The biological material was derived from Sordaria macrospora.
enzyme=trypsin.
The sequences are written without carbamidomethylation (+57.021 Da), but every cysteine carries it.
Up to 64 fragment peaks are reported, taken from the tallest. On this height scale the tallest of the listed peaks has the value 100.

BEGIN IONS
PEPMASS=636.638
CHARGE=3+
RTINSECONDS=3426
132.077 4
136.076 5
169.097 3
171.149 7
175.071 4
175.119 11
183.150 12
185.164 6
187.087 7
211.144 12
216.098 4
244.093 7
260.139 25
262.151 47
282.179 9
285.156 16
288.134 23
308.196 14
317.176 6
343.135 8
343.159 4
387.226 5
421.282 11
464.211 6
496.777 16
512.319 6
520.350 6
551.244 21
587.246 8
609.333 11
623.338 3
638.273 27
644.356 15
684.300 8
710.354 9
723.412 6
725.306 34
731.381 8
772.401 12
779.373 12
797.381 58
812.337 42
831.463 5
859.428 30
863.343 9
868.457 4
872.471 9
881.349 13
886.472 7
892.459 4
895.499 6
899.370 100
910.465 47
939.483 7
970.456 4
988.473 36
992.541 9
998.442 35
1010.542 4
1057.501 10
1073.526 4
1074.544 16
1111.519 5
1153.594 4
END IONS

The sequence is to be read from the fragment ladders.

The precursor at m/z 636.638 with charge 3+ has a neutral mass of 1906.892 Da.

The y series goes from the C-terminus, and its starting value is water plus a proton (19.018):
y1 175.119: +156.101 = R
y2 262.151: +87.032 = S
y4 464.211: +202.060 = a gap (could be A + M, or D + S, in either order)
y5 551.244: +87.033 = S
y6 638.273: +87.029 = S
y7 725.306: +87.033 = S
y8 812.337: +87.031 = S
y9 899.370: +87.033 = S
y10 998.442: +99.072 = V
y11 1111.519: +113.077 = L/I
Intact peptide (MH+) less the final y ion: 796.38 = a gap (residues unknown)

The b ladder begins at 1.007 (a proton) and is read from the N-terminus:
b2 288.134: +287.127 = a gap (could be M + R, or T + W, in either order)
b 587.246: +299.112 = a gap (residues unknown)
b 684.300: +97.054 = P
b 797.381: +113.081 = L/I
b 910.465: +113.084 = L/I

What the steps support is [287.127][299.112]PLLVSSSSS[202.060]SR; they leave the rest open. L is written for L/I.

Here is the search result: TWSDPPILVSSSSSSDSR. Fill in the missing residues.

- TW: calculated 287.127, observed 287.127
- SDP: calculated 299.112, observed 299.112
- SD: calculated 202.059, observed 202.060
The peptide's calculated mass is 1906.891 Da.

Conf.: 0.99
Marked peaks:
  175.12 y1
  262.15 y2
  464.21 y4
  551.24 y5
  638.27 y6
  725.31 y7
  812.34 y8
  899.37 y9
  998.44 y10
  1111.52 y11
  288.13 b2
  587.25 b5
  684.30 b6
  797.38 b7
  910.47 b8
  881.35 y9-H2O
  779.37 b7-H2O
  892.46 b8-H2O
  260.14 a2
  175.07 int(SS)
  183.15 int(PI-CO)
  211.14 int(PI)
  308.20 int(PPI)
  387.23 int(LVSS)
  421.28 int(PPIL)
  520.35 int(PPILV)
Probable co-eluting peptide: KGVNLPNTDVDLPALSEK (3+, m/z 637.35): b5 512.32, b7 723.41, y8 872.47, b9 939.48